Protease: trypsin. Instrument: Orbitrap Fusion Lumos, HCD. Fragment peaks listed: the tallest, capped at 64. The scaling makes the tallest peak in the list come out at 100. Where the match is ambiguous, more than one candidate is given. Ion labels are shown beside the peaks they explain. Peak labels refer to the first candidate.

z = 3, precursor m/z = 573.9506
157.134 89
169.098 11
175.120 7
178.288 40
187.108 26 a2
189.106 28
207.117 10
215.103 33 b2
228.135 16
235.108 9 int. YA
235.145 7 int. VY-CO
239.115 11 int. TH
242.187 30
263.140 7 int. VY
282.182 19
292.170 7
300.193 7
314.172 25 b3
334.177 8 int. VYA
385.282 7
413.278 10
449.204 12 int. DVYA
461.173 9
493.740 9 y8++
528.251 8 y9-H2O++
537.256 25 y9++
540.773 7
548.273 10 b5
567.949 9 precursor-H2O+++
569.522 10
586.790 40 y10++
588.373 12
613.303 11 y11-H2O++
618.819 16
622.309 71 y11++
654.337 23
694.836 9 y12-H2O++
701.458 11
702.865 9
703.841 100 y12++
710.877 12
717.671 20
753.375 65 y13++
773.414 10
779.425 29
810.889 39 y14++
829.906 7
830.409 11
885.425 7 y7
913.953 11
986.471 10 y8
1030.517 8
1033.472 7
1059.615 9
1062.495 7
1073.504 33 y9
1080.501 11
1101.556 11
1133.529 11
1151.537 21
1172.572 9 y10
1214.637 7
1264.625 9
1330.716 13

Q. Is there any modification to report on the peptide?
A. None.

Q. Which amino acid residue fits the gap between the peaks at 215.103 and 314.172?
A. Between the peaks lies a gap of 99.069, matching valine (V), for which the residue mass is 99.068.

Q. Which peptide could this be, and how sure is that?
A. VDVYAVSTDTHFTHK
ID confidence: 99%
Runners-up: nothing close

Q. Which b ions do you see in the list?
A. b2, b3 and b5.

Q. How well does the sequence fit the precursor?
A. The m/z calculates to 573.9494, so the error is +2.1 ppm.